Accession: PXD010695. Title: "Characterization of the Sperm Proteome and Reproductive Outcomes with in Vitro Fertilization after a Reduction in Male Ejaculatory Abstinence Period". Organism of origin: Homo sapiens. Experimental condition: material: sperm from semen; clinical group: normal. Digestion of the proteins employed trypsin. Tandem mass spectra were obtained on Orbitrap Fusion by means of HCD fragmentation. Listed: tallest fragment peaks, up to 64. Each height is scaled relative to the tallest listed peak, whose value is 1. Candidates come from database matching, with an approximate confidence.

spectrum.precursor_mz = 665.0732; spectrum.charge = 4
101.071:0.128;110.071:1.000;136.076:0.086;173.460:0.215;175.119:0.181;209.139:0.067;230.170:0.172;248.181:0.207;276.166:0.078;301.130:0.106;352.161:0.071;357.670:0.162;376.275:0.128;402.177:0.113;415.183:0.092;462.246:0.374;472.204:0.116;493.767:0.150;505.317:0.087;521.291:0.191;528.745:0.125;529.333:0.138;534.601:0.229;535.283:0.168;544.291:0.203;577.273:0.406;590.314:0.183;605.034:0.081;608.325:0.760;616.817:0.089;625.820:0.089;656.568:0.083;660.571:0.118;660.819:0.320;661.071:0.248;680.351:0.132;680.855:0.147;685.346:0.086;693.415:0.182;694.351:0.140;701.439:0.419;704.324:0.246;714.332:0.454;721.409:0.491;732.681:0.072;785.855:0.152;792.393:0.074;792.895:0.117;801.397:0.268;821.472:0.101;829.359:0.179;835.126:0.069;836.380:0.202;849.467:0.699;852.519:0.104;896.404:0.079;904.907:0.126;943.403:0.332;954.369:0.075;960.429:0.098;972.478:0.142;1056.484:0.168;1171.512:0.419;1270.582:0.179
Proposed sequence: [+229.1629]-GSFSIQHTYHVDINDHDWTR 0.99
Formula: C115[13C]4H170N33[15N]O36
Calculated mass: 2656.2622 Da
Error: +0.6 ppm
Intensity explained: 84%
Bond coverage: 17 of 19
Source protein: Semenogelin-2 (SEMG2, Q02383)
Position in protein: 61-80
Protein's organism: Homo sapiens
Measured neutral mass: 2656.264 Da
Assignments: Imm-Q (101.071) | Imm-H (110.071) | Imm-Y (136.076) | y(1) (175.119) | tag ion (230.170) | y(2) (276.166) | int. YH (301.130) | int. HVD (352.161) | y(5)^2 (357.670) | int. HTY (402.177) | y(6)^2 (415.183) | y(3) (462.246) | y(7)^2 (472.204) | b(7)^2 (493.767) | b(3) (521.291) | y(8)^2 (528.745) | b(12)^3 (534.601) | b(8)-H2O^2 (535.283) | b(8)^2 (544.291) | y(4) (577.273) | b(4)-H2O (590.314) | b(4) (608.325) | b(9)-H2O^2 (616.817) | b(9)^2 (625.820) | precursor-H2O^4 (660.571) | precursor-NH3^4 (660.819) | precursor-NH3^4+i (661.071) | b(10)-H2O^2 (685.346) | a(5) (693.415) | b(10)^2 (694.351) | y(11)^2 (704.324) | y(5) (714.332) | b(5) (721.409) | b(17)^3 (732.681) | y(12)^2 (785.855) | b(12)-H2O^2 (792.393) | b(12)-H2O^2+i (792.895) | b(12)^2 (801.397) | a(6) (821.472) | y(6) (829.359) | y(13)^2 (836.380) | b(6) (849.467) | y(14)^2 (904.907) | y(7) (943.403) | y(15)-NH3^2 (960.429) | b(15)^2 (972.478) | y(8) (1056.484) | y(9) (1171.512) | y(10) (1270.582)